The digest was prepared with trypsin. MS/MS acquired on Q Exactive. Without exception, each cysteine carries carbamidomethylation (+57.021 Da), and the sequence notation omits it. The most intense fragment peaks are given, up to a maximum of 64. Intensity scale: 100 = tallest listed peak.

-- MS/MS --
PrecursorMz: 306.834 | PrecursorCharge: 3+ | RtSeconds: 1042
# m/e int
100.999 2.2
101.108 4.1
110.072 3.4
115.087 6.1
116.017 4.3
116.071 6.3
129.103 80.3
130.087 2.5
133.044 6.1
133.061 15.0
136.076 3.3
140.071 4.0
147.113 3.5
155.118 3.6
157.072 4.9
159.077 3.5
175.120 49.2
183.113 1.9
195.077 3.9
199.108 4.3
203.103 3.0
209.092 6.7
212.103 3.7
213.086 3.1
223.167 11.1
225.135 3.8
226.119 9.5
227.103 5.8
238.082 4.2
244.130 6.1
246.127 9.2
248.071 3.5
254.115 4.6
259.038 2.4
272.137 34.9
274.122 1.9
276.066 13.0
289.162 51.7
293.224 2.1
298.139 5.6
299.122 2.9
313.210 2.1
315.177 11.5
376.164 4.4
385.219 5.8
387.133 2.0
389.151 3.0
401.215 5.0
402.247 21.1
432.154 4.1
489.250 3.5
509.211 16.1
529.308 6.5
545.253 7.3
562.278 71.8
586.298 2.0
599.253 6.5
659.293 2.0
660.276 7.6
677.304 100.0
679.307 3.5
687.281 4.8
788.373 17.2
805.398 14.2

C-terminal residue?
The residue is arginine (R).

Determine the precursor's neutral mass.
917.480 Da, calculated as (m/z − 1.00728) × 3.

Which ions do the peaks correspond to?
175.12 y1 +R
289.16 y2 +N
402.25 y3 +L
562.28 y4 +C
677.30 y5 +D
805.40 y6 +K
272.14 y2-NH3
385.22 y3-NH3
545.25 y4-NH3
659.29 y5-H2O
660.28 y5-NH3
788.37 y6-NH3
244.13 KD internal
246.13 CL-CO internal
248.07 DC-CO internal
274.12 CL internal
276.07 DC internal
389.15 DCL internal
101.11 imm(K)
133.04 imm(C(cam))

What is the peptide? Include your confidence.
#1 IKDCLNR 0.99

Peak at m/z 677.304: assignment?
The peak at m/z 677.304 comes from y5, that is, the last 5 residues (DCLNR), charge 1+.

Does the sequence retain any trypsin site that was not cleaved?
Uncut after K2; total 1.